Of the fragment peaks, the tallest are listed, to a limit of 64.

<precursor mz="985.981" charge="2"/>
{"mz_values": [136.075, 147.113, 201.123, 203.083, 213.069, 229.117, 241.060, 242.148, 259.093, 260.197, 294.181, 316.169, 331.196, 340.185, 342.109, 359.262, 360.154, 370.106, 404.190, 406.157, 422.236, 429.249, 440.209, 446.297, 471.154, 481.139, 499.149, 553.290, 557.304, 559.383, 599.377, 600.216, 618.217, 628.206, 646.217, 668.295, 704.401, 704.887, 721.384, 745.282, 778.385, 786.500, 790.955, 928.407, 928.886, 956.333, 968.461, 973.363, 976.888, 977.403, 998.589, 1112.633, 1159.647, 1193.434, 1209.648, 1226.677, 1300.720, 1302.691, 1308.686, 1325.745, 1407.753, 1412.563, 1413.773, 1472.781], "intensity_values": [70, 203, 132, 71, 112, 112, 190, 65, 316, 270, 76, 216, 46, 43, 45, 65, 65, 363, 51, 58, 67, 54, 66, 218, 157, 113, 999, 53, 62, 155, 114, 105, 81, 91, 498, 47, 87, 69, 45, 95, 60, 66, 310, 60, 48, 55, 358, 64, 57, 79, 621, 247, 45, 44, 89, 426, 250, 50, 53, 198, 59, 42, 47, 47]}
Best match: C[Pyro-carbamidomethyl]PEEFVNNPDNILSVLK, 0.75
Fragment matches:
y1+: 147.113
y2+: 260.197
y3+: 359.262
y4+: 446.297
y5+: 559.383
y7+: 786.500
y9+: 998.589
y10+: 1112.633
y11+: 1226.677
y12+: 1325.745
b2+: 241.060
b3+: 370.106
b4+: 499.149
b5+: 646.217
b6+: 745.282
b8+: 973.363
b12+: 1412.563
y11-NH3+: 1209.648
b4-H2O+: 481.139
b5-H2O+: 628.206
b8-NH3+: 956.333
a2+: 213.069
a3+: 342.109
a4+: 471.154
int LS: 201.123
int EE: 259.093

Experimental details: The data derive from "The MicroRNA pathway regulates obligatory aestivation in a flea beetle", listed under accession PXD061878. Source species: Psylliodes chrysocephalus. The sample: material: whole body, adult females (pool of 4). The proteins had been digested by trypsin. Run on Q Exactive, fragmented with HCD.